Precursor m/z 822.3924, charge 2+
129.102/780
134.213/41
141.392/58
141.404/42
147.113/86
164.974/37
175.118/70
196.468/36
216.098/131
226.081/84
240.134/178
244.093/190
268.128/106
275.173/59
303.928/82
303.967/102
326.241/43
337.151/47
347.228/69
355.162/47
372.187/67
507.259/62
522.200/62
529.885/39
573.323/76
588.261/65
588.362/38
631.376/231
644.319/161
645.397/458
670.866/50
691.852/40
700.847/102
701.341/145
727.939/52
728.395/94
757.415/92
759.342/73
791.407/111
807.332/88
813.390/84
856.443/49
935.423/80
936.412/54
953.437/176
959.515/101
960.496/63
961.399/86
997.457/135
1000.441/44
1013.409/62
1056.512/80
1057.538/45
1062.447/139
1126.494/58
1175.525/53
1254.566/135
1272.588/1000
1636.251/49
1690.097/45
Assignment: NEKPLTSDDHC(cam)SLK
Confidence: 99%
Chemical formula: C67H110N20O26S | Calculated monoisotopic mass: 1642.7621 Da | Source protein: Myomesin-1 (Myom1, Q62234) | Protein positions: 1591-1604 | Organism: Mus musculus
Labelled peaks: 129.102 y1-H2O, 147.113 y1, 216.098 a2, 226.081 b2-H2O, 244.093 b2, 347.228 y3, 355.162 b3-NH3, 372.187 b3, 507.259 y4, 588.261 y10++, 644.319 y5, 700.847 y12++, 759.342 y6, 813.390 precursor-H2O++, 961.399 y8, 1000.441 b9, 1062.447 y9, 1175.525 y10, 1254.566 y11-H2O, 1272.588 y11

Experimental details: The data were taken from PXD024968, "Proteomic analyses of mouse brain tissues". Species of origin: Mus musculus. For digestion, trypsin was used. Fragment spectra were generated by HCD and measured on Q Exactive HF.